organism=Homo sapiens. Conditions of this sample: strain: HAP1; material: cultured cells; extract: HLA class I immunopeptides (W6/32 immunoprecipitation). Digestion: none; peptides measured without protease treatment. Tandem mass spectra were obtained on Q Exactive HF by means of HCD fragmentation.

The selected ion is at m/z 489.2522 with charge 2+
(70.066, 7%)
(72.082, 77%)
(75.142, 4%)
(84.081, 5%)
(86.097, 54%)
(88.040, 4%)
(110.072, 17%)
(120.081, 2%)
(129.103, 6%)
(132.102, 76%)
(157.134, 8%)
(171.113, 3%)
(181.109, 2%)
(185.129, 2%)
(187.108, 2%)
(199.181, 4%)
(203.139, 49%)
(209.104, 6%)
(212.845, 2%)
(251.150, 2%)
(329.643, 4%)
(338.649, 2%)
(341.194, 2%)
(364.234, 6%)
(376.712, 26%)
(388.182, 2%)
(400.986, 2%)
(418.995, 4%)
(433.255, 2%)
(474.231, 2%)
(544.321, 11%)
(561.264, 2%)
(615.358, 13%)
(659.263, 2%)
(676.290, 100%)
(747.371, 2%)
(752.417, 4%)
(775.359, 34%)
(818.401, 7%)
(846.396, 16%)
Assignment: RETSSDVAL
P(correct): 0.99
Other candidates: none close
PTMs: none; Chemical formula: C39H68N12O17; Theoretical neutral mass: 976.4825 Da; Precursor error: +7.5 ppm; Bonds covered: 5 of 8; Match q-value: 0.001; Neutral mass: 976.490 Da
Peaks accounted for:
676.290 b(6)
72.082 V immonium
132.102 y(1)
86.097 L/I immonium
203.139 y(2)
775.359 b(7)
846.396 b(8)
818.401 a(8)
329.643 b(6)-H2O^2+
88.040 D immonium
171.113 int. VA
338.649 b(6)^2+
561.264 b(5)
659.263 b(6)-NH3
185.129 y(2)-H2O
474.231 b(4)
388.182 b(7)^2+